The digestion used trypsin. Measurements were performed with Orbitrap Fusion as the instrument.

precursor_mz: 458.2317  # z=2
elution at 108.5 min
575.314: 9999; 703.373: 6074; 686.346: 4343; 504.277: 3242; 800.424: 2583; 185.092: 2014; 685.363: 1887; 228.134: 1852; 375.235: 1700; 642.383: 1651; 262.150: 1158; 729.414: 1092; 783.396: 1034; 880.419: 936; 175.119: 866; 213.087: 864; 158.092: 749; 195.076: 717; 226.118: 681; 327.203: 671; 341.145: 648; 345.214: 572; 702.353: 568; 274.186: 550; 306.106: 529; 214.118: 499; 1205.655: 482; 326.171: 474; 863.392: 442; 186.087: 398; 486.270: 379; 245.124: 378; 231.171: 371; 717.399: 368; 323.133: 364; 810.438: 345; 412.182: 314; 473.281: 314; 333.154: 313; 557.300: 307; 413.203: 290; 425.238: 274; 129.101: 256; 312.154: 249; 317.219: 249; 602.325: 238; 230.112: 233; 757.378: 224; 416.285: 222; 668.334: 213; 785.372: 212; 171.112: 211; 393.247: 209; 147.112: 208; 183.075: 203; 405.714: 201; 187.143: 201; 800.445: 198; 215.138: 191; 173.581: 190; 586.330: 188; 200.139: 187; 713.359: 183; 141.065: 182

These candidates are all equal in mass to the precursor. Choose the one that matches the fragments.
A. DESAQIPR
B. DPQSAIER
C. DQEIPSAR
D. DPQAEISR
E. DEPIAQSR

D (DPQAEISR).

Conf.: 99%
Fragment assignments: 575.31 y5, 703.37 y6, 686.35 y6-NH3, 504.28 y4, 800.42 y7, 185.09 a2, 685.36 y6-H2O, 375.24 y3, 262.15 y2, 783.40 y7-NH3, 175.12 y1, 213.09 b2, 158.09 y1-NH3, 195.08 b2-H2O, 226.12 internal PQ, 341.15 b3, 486.27 y4-H2O, 245.12 y2-NH3, 323.13 b3-H2O, 412.18 b4, 557.30 y5-H2O